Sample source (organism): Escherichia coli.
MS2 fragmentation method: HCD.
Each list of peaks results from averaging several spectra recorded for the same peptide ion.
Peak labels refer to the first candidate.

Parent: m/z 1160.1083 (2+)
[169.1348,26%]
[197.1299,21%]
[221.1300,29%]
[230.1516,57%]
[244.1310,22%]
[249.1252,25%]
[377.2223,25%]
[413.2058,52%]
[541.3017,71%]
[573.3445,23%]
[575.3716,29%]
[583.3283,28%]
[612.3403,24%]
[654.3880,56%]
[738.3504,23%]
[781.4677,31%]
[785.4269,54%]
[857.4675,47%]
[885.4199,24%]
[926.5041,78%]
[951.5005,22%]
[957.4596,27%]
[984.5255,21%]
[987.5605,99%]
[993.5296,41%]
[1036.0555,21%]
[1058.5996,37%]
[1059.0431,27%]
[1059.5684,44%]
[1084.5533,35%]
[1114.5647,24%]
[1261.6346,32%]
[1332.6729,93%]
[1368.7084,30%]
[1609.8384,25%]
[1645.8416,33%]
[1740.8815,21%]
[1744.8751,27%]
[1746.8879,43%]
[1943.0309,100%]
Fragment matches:
169.13 internal PV-CO
197.13 internal PV
221.13 a2
230.15 internal TK
244.13 internal DK
249.13 b2
377.22 b3
413.21 internal PSLD
541.30 internal PSLDK
573.34 b5
654.39 internal PSLDKL
951.50 b9
984.53 b18-H2O^2
987.56 y9
993.53 b18^2
1036.06 y19^2
1058.60 y10
1059.04 b19^2
1114.56 b10
1261.63 b11
1332.67 b12
1645.84 y15
1744.88 b16
1746.89 y16
Peptide: FTKPVTGGYYFAPSLDKLMAL (prob. 0.99)
Calculated monoisotopic mass: 2318.2021 Da | Share of listed intensity explained: 60% | Species: Escherichia coli | Order not fixed by the main ion series: F1-T2, P4-V5, G7-Y9, P13-D16, K17-L18, A20-L21